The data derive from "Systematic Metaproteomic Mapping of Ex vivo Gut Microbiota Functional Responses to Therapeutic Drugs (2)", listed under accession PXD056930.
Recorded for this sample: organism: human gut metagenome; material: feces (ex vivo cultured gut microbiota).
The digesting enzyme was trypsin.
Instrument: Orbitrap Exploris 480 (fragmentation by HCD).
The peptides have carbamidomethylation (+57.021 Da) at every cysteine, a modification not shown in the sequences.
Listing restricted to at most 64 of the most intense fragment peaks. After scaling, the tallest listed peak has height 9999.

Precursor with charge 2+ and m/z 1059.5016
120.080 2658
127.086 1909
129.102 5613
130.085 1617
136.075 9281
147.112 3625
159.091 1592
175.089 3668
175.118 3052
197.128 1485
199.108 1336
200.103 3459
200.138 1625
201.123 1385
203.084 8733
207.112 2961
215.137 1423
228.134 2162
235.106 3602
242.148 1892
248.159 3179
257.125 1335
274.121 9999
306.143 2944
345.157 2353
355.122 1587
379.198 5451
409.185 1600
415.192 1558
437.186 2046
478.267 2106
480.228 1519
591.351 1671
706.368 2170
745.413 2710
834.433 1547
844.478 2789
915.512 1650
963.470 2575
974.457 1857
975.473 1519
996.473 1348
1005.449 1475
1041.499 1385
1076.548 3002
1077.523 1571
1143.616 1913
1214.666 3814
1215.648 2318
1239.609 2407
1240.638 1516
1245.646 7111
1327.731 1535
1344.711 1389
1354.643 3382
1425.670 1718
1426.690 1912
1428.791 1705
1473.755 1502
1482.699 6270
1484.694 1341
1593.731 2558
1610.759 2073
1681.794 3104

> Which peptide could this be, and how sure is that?
AMAYAQGADYLEQDLVMTK, probability 0.99

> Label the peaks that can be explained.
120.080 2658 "?"
127.086 1909 "?"
129.102 5613 "y1-H2O"
130.085 1617 "y1-NH3"
136.075 9281 "Y immonium"
147.112 3625 "y1"
159.091 1592 "?"
175.089 3668 "a2"
175.118 3052 "?"
197.128 1485 "?"
199.108 1336 "?"
200.103 3459 "internal-AQ"
200.138 1625 "?"
201.123 1385 "?"
203.084 8733 "b2"
207.112 2961 "internal-AY-CO"
215.137 1423 "?"
228.134 2162 "?"
235.106 3602 "internal-AY"
242.148 1892 "?"
248.159 3179 "y2"
257.125 1335 "?"
274.121 9999 "b3"
306.143 2944 "internal-AYA"
345.157 2353 "?"
355.122 1587 "?"
379.198 5451 "y3"
409.185 1600 "a4"
415.192 1558 "?"
437.186 2046 "b4"
478.267 2106 "y4"
480.228 1519 "?"
591.351 1671 "y5"
706.368 2170 "y6"
745.413 2710 "?"
834.433 1547 "y7"
844.478 2789 "?"
915.512 1650 "?"
963.470 2575 "y8"
974.457 1857 "?"
975.473 1519 "?"
996.473 1348 "?"
1005.449 1475 "?"
1041.499 1385 "?"
1076.548 3002 "y9"
1077.523 1571 "?"
1143.616 1913 "?"
1214.666 3814 "?"
1215.648 2318 "?"
1239.609 2407 "y10"
1240.638 1516 "?"
1245.646 7111 "?"
1327.731 1535 "?"
1344.711 1389 "?"
1354.643 3382 "y11"
1425.670 1718 "y12"
1426.690 1912 "?"
1428.791 1705 "?"
1473.755 1502 "?"
1482.699 6270 "y13"
1484.694 1341 "?"
1593.731 2558 "y14-NH3"
1610.759 2073 "y14"
1681.794 3104 "y15"
Apparently also in the isolation window: SGETEDATIADLAVGTAAGQIK (2+, m/z 1059.54): y8 745.413, y9 844.478, y10 915.512, y13 1214.666, y15 1428.791